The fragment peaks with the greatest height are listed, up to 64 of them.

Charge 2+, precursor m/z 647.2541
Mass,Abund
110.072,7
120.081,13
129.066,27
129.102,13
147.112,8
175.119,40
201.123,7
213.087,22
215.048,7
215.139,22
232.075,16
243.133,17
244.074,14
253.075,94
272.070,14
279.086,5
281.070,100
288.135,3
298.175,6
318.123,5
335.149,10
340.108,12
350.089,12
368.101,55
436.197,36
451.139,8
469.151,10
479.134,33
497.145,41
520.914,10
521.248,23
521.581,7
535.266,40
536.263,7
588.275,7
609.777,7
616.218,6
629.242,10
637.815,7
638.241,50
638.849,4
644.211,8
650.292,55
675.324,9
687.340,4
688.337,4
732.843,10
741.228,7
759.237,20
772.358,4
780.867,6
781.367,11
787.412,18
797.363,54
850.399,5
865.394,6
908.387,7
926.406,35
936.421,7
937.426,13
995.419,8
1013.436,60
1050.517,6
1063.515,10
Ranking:
* C[Pyro-carbamidomethyl]HSEFDVTC[Carbamidomethyl]R (confidence 75%)
Annotated peaks:
* 110.072 = imm. H
* 120.081 = imm. F
* 175.119 = y1+
* 201.123 = internal VT
* 253.075 = a2+
* 281.070 = b2+
* 318.123 = y2-NH3+
* 335.149 = y2+
* 340.108 = a3+
* 350.089 = b3-H2O+
* 368.101 = b3+
* 436.197 = y3+
* 469.151 = a4+
* 479.134 = b4-H2O+
* 497.145 = b4+
* 535.266 = y4+
* 616.218 = a5+
* 638.241 = p-H2O++
* 644.211 = b5+
* 650.292 = y5+
* 741.228 = b6-H2O+
* 759.237 = b6+
* 797.363 = y6+
* 908.387 = y7-H2O+
* 926.406 = y7+
* 995.419 = y8-H2O+
* 1013.436 = y8+

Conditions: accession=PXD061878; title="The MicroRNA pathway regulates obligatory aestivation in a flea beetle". Sample from Psylliodes chrysocephalus. Conditions of this sample: material: whole body, adult females (pool of 4). Protein digestion was performed with trypsin. Instrument: Q Exactive (fragmentation by HCD).